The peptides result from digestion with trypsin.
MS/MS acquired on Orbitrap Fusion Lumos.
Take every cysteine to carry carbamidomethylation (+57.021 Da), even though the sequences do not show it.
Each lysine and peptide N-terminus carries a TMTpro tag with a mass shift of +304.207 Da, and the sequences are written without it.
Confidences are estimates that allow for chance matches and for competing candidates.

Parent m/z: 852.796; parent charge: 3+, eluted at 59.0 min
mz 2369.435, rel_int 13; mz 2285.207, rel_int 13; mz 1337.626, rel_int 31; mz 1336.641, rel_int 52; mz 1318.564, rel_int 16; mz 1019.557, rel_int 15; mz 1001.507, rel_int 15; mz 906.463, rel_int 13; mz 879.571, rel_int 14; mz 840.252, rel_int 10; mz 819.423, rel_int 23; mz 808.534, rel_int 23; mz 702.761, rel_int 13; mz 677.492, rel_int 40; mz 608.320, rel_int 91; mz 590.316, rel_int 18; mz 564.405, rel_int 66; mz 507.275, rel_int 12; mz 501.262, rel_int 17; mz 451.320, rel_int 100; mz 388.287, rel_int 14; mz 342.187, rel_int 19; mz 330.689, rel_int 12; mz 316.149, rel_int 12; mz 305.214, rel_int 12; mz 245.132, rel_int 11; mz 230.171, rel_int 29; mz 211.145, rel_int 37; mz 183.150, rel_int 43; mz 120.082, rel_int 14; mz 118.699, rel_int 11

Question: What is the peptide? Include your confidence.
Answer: DSTPNSLDSDPLMAMLLK
Certainty: 99%

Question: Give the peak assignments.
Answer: y1 (451.320), y2 (564.405), y3 (677.492), y4 (808.534), y5 (879.571), b2 (507.275), b3 (608.320), b5 (819.423), b6 (906.463), b7 (1019.557), b10 (1336.641), b3-H2O (590.316), b7-H2O (1001.507), PL-CO internal (183.150), PL internal (211.145), LM internal (245.132), PLM internal (342.187), cleaved tag (305.214)